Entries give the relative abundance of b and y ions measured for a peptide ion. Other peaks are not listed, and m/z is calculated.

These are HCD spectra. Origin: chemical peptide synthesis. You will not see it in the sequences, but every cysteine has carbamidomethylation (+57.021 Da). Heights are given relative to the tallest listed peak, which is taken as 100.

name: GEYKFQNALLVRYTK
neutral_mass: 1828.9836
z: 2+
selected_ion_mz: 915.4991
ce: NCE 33
m_z: [147.113, 187.071, 350.135, 411.224, 478.230, 567.325, 625.298, 666.393, 740.935, 753.357, 779.477, 822.467, 892.561, 963.599, 1077.641, 1205.700, 1352.769, 1480.863]
height: [9, 12, 8, 5, 6, 25, 26, 17, 19, 6, 30, 19, 26, 40, 52, 60, 100, 7]
label: ["y(1)", "b(2)", "b(3)", "y(3)", "b(4)", "y(4)", "b(5)", "y(5)", "y(12)++", "b(6)", "y(6)", "y(13)++", "y(7)", "y(8)", "y(9)", "y(10)", "y(11)", "y(12)"]

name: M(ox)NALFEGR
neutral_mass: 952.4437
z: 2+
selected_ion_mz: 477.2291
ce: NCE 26
m_z: [175.119, 232.140, 254.629, 262.086, 311.171, 333.123, 361.183, 446.207, 508.251, 593.275, 621.336, 692.373, 722.318, 806.416]
height: [3, 27, 1, 53, 1, 54, 30, 9, 100, 1, 86, 58, 1, 17]
label: ["y(1)", "y(2)", "y(4)++", "b(2)", "y(5)++", "b(3)", "y(3)", "b(4)", "y(4)", "b(5)", "y(5)", "y(6)", "b(6)", "y(7)"]

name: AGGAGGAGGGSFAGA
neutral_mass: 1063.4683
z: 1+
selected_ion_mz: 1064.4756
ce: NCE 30
m_z: [371.167, 442.204, 556.247, 623.278, 808.358, 847.369, 918.406]
height: [58, 49, 54, 79, 58, 65, 100]
label: ["b(6)", "b(7)", "b(9)", "y(8)", "y(11)", "b(12)", "b(13)"]

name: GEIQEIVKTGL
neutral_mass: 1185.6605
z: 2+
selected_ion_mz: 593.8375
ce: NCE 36
m_z: [132.102, 187.071, 189.123, 290.171, 300.155, 315.713, 418.266, 428.214, 517.334, 557.257, 630.419, 670.341, 759.461, 887.520, 998.552, 1000.604]
height: [14, 59, 15, 14, 23, 2, 100, 3, 54, 10, 24, 4, 30, 8, 3, 2]
label: ["y(1)", "b(2)", "y(2)", "y(3)", "b(3)", "y(6)++", "y(4)", "b(4)", "y(5)", "b(5)", "y(6)", "b(6)", "y(7)", "y(8)", "b(9)", "y(9)"]

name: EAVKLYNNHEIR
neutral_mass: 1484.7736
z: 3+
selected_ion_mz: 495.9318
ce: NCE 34
m_z: [175.119, 201.087, 277.656, 288.203, 300.155, 334.677, 391.699, 417.246, 428.250, 473.230, 529.773, 535.275, 554.305, 593.820, 643.354, 656.338, 668.347, 678.873, 704.398, 782.390, 818.441, 932.484, 945.454, 1058.538]
height: [48, 58, 50, 87, 8, 17, 22, 87, 3, 75, 98, 3, 54, 100, 23, 3, 31, 8, 3, 44, 5, 3, 44, 29]
label: ["y(1)", "b(2)", "y(4)++", "y(2)", "b(3)", "y(5)++", "y(6)++", "y(3)", "b(4)", "y(7)++", "y(8)++", "b(9)++", "y(4)", "y(9)++", "y(10)++", "b(11)++", "y(5)", "y(11)++", "b(6)", "y(6)", "b(7)", "b(8)", "y(7)", "y(8)"]

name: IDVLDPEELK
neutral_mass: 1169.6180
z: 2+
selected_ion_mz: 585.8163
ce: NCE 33
m_z: [147.113, 229.118, 260.197, 308.171, 328.187, 389.239, 422.227, 471.761, 518.282, 556.298, 615.335, 730.362, 843.446, 911.436, 942.514, 1057.541]
height: [2, 45, 6, 1, 26, 6, 1, 1, 2, 1, 100, 33, 34, 2, 25, 27]
label: ["y(1)", "b(2)", "y(2)", "y(5)++", "b(3)", "y(3)", "y(7)++", "y(8)++", "y(4)", "b(5)", "y(5)", "y(6)", "y(7)", "b(8)", "y(8)", "y(9)"]

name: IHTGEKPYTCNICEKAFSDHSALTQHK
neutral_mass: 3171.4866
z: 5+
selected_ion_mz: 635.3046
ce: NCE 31
m_z: [147.113, 251.150, 284.172, 313.685, 343.178, 352.198, 382.208, 392.719, 412.230, 461.249, 513.278, 533.602, 538.262, 562.278, 594.279, 611.287, 626.362, 634.966, 635.812, 651.301, 662.655, 671.331, 697.399, 707.843, 715.998, 735.378, 749.681, 751.342, 784.431, 799.900, 804.035, 836.386, 879.915, 993.479]
height: [19, 100, 21, 2, 2, 12, 4, 6, 4, 12, 22, 2, 10, 6, 7, 7, 16, 4, 82, 10, 3, 22, 27, 6, 6, 9, 11, 10, 35, 6, 5, 20, 12, 5]
label: ["y(1)", "b(2)", "y(2)", "y(5)++", "b(9)+++", "b(3)", "b(7)++", "y(7)++", "y(3)", "y(8)++", "y(4)", "y(14)+++", "b(5)", "y(10)++", "b(10)++", "b(15)+++", "y(5)", "b(16)+++", "y(11)++", "b(11)++", "y(17)+++", "y(12)++", "y(6)", "b(12)++", "y(18)+++", "y(13)++", "y(19)+++", "b(19)+++", "y(7)", "y(14)++", "y(20)+++", "y(21)+++", "y(15)++", "y(17)++"]

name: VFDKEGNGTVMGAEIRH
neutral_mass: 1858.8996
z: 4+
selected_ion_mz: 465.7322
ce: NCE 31
m_z: [156.077, 213.135, 247.144, 277.656, 312.178, 313.174, 341.685, 407.205, 425.262, 456.740, 535.774, 538.595, 554.305, 621.306, 625.342, 676.330, 682.363, 685.828, 749.875, 813.404, 912.472, 948.442]
height: [100, 2, 7, 2, 6, 5, 5, 18, 17, 6, 7, 3, 18, 2, 10, 5, 61, 2, 1, 30, 5, 4]
label: ["y(1)", "y(3)++", "b(2)", "y(4)++", "y(2)", "y(5)++", "y(6)++", "y(7)++", "y(3)", "y(8)++", "y(10)++", "y(15)+++", "y(4)", "y(12)++", "y(5)", "b(6)", "y(6)", "y(13)++", "y(14)++", "y(7)", "y(8)", "b(9)"]

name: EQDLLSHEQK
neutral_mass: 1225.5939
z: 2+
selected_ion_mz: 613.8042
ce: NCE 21
m_z: [147.113, 258.108, 275.171, 373.135, 404.214, 427.740, 485.254, 486.219, 541.273, 549.283, 599.304, 628.305, 741.389, 823.394, 854.473, 952.437, 969.500, 1080.496]
height: [20, 32, 37, 16, 10, 12, 22, 23, 28, 33, 22, 91, 60, 10, 18, 40, 100, 19]
label: ["y(1)", "b(2)", "y(2)", "b(3)", "y(3)", "y(7)++", "y(8)++", "b(4)", "y(4)", "y(9)++", "b(5)", "y(5)", "y(6)", "b(7)", "y(7)", "b(8)", "y(8)", "b(9)"]